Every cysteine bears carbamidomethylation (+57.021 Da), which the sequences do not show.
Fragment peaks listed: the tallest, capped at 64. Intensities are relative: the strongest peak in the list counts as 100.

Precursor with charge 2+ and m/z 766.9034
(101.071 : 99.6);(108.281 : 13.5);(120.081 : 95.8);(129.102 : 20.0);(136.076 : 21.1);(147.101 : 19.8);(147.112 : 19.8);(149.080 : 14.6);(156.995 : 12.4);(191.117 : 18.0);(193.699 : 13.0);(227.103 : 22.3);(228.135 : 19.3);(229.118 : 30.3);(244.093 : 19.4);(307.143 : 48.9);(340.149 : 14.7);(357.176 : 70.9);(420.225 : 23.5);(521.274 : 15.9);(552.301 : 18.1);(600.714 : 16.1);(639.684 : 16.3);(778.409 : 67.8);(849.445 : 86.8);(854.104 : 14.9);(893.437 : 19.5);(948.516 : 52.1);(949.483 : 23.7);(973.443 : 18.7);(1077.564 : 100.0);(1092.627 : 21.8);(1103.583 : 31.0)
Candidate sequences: {"LDQVEVASGLTLCK": 0.99}
Elemental formula: C65H113N17O23S
Explained intensity: 63%
Bond coverage: 10 of 13
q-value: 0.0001
Order not fixed by the main ion series: L1-D2, S8-L10
Fragment annotation: y1 = 147.112 | y2 = 307.143 | y3 = 420.225 | y4 = 521.274 | y7 = 778.409 | y8 = 849.445 | y9 = 948.516 | y10 = 1077.564 | b2 = 229.118 | b3 = 357.176 | y1-H2O = 129.102 | b3-NH3 = 340.149 | QV internal = 228.135 | DQ internal = 244.093 | imm. Q = 101.071

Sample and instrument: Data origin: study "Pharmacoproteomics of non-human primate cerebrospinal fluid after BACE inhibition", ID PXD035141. Taxon: Macaca mulatta. Recorded for this sample: material: cerebrospinal fluid. Digestion: trypsin. The peptide ions were fragmented by HCD; the mass spectrometer was Q Exactive.